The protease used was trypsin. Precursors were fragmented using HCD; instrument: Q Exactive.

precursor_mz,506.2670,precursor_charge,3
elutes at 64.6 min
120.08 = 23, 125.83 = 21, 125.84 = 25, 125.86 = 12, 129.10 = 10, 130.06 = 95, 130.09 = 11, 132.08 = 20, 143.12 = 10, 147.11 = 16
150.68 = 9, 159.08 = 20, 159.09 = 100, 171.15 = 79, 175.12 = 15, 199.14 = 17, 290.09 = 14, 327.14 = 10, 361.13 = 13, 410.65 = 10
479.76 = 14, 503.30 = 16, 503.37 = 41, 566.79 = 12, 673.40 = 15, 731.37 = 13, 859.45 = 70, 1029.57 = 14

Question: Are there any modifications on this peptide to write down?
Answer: No, none.

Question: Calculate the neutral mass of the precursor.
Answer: In daltons, 1515.779, from (m/z − 1.00728) × 3.

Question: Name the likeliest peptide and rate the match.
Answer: VVWCAVGEQELRK
Chance of being right: 99%

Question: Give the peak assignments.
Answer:
129.10: y1-H2O
130.09: y1-NH3
147.11: y1
159.09: Imm-W
171.15: a2
199.14: b2
290.09: int. WC
361.13: int. WCA
479.76: y8(2+)
566.79: y10(2+)
673.40: y5
859.45: y7
1029.57: y9

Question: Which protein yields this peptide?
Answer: Lactotransferrin (LTF, P02788, Homo sapiens), residues 364 to 376.

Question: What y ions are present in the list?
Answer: y1, y5, y7, y8, y9 and y10.